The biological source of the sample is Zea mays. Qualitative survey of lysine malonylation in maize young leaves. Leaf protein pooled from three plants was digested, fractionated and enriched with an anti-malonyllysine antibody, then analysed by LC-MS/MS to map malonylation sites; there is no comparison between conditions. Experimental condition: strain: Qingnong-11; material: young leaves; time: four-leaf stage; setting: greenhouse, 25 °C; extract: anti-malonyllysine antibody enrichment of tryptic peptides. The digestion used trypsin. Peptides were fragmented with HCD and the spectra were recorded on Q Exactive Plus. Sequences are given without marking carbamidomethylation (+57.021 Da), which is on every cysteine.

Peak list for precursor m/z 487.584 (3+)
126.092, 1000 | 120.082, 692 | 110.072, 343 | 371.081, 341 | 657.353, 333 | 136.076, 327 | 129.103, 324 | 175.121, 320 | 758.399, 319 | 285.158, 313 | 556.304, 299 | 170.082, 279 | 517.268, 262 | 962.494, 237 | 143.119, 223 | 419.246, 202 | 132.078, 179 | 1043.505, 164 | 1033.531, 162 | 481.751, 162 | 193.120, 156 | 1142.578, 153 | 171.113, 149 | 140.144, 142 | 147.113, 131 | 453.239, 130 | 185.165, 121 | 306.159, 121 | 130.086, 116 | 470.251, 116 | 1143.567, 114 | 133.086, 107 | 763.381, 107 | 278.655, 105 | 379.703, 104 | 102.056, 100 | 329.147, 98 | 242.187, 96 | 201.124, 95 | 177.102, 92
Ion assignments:
175.121: y1
306.159: y2
419.246: y3
556.304: y4
278.655: y4 2+
657.353: y5
758.399: y6
379.703: y6 2+
962.494: y8
481.751: y8 2+
1033.531: y9
517.268: y9 2+
329.147: b2
143.119: internal VA-CO
171.113: internal VA
110.072: imm. H
120.082: imm. F
Putative peptide: NK(mal)VAGFTTHLMR
Est. probability: 0.99
Also possible: none close
Chemical formula: C63H101N19O19S; Matched intensity: 47%; Bond coverage: 9 of 11; Observed mass: 1459.730 Da